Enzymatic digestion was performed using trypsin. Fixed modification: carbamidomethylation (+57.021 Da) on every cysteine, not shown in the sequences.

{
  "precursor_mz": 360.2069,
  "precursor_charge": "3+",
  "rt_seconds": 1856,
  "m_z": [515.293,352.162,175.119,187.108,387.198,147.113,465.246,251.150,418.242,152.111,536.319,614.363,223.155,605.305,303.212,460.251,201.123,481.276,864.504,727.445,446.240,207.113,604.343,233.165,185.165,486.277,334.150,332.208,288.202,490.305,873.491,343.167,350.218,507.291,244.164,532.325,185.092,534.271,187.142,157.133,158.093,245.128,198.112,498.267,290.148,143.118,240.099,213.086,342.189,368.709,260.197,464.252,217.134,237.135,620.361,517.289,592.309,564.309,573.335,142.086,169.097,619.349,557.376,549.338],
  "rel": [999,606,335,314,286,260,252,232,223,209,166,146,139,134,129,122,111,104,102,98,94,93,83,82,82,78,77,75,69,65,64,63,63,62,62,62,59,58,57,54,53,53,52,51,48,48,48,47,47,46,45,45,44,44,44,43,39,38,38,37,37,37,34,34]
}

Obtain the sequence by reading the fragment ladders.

In neutral form, the 3+ precursor at m/z 360.2069 has a mass of 1077.599 Da.

y series (read from the C-terminus; start 19.018, water plus a proton):
y1 147.113: +128.095 = K
y2 303.212: +156.099 = R
y3 418.242: +115.030 = D
y4 515.293: +97.051 = P
y5 614.363: +99.070 = V
y6 727.445: +113.082 = L/I
y7 864.504: +137.059 = H
From the last y ion up to MH+: 214.10 = a gap consistent with D + V

b ions in order from the N-terminus, measured from a proton (1.007):
b(n) 352.162: +351.155 = a gap, not read here
b(n) 465.246: +113.084 = L/I
b(n) 564.309: +99.063 = V

Combined: [214.10 Da]HLVPDRK. These steps give only the mass of each gap. Any L could be I.

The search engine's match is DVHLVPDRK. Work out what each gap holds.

- DV: calculated 214.095, observed 214.10
Calculated mass 1077.593 Da; observed 1077.599 Da.

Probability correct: 0.90
Peak identities: 147.113 is y1, 303.212 is y2, 152.111 is y2++, 418.242 is y3, 515.293 is y4, 614.363 is y5, 727.445 is y6, 864.504 is y7, 352.162 is b3, 465.246 is b4, 564.309 is b5, 498.267 is y4-NH3, 334.150 is b3-H2O, 187.108 is a2, 536.319 is a5, 185.092 is PD-CO internal, 213.086 is PD internal, 223.155 is HL-CO internal, 237.135 is VH internal, 251.150 is HL internal, 350.218 is VHL internal